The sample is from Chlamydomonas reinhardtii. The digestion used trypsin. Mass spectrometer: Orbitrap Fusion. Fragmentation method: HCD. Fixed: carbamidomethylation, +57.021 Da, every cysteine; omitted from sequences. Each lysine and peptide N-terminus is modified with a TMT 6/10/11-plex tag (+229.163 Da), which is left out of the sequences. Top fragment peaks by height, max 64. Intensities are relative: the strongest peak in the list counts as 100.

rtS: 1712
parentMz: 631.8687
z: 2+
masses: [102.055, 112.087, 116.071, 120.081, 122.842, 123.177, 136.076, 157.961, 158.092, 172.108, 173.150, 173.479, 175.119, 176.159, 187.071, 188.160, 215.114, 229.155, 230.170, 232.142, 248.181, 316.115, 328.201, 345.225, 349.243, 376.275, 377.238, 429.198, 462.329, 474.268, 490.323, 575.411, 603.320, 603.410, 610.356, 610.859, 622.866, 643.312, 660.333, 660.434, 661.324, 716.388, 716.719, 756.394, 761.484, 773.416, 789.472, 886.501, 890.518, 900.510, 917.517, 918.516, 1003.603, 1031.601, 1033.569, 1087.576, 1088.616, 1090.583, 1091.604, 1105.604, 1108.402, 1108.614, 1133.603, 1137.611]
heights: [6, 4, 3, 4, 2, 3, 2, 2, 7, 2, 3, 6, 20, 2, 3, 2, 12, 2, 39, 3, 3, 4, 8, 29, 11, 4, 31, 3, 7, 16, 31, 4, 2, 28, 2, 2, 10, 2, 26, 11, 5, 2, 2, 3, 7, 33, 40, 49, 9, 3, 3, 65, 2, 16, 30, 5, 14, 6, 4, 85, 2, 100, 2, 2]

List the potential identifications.
FLIGEELGR - 0.99

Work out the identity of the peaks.
102.055: imm. E
112.087: imm. R-NH3
120.081: imm. F
158.092: y1-NH3
175.119: y1
187.071: int(GE)
215.114: y2-NH3
230.170: tag ion
232.142: y2
316.115: int(GEE)
328.201: y3-NH3
345.225: y3
349.243: a1
377.238: b1
429.198: int(IGEE)
462.329: a2
474.268: y4
490.323: b2
575.411: a3
603.410: b3
622.866: parent-H2O²⁺
643.312: y6-NH3
660.333: y6
660.434: b4
756.394: y7-NH3
773.416: y7
789.472: b5
886.501: y8
890.518: a6
900.510: b6-H2O
918.516: b6
1003.603: a7
1031.601: b7
1088.616: b8

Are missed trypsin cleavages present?
No, none.